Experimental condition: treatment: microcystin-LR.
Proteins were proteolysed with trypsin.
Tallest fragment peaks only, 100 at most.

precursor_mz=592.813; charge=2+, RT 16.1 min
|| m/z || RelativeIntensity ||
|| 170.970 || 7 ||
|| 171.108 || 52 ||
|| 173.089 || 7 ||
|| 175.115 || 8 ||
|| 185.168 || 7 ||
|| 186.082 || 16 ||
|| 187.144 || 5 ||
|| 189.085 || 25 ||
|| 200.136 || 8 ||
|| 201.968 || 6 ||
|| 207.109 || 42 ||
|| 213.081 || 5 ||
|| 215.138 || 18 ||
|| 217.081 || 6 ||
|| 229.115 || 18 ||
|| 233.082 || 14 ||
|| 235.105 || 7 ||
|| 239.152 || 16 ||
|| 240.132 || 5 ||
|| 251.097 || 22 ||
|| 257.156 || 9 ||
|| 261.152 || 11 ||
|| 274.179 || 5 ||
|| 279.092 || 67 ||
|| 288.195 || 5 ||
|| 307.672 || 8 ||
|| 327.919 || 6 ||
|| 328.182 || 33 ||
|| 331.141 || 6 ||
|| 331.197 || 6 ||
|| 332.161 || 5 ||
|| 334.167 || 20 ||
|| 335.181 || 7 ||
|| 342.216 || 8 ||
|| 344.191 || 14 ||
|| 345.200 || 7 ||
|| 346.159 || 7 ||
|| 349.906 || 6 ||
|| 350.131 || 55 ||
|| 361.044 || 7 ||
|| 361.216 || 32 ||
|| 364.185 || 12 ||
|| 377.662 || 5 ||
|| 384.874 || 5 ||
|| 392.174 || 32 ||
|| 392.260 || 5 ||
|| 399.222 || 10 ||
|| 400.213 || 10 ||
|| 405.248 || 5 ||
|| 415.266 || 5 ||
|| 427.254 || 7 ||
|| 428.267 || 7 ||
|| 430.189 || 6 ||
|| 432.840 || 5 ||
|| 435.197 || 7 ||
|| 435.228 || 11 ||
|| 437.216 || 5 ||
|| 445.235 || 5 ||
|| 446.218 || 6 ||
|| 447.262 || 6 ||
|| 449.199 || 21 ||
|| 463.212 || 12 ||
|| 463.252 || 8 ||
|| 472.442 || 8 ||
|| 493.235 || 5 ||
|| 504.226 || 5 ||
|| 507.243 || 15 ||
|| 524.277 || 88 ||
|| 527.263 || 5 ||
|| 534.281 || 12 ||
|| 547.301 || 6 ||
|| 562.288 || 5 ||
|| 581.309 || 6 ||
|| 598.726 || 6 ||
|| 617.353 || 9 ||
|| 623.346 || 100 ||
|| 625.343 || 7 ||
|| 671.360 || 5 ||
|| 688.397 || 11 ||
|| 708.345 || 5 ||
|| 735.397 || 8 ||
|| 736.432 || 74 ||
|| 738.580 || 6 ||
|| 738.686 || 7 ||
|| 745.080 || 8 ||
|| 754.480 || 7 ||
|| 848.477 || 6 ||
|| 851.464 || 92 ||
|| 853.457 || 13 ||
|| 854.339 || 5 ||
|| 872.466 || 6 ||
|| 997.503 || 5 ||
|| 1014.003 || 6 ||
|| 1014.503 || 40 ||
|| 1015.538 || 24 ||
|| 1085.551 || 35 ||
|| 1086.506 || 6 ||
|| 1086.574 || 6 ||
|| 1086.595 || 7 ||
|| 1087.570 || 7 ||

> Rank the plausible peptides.
- VAYDLVYSVR	99%

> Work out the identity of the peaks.
623.346 y5 | 851.464 y7 | 524.277 y4 | 736.432 y6 | 279.092 int. YD | 350.131 int. AYD | 171.108 b2 | 207.109 int. AY-CO | 1014.503 y8 | 1085.551 y9 | 328.182 int. DLV | 392.174 int. YDL | 361.216 y3 | 251.097 int. YS | 449.199 b4 | 334.167 b3 | 229.115 int. DL | 507.243 y4-NH3 | 344.191 y3-NH3 | 463.212 int. AYDL | 534.281 y9-H2O^2+ | 257.156 y2-NH3 | 175.115 y1 | 463.252 int. LVYS | 345.200 y3-NH3 iso1 | 235.105 int. AY | 274.179 y2 | 997.503 y8-NH3 | 562.288 b5

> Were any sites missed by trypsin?
No site was missed.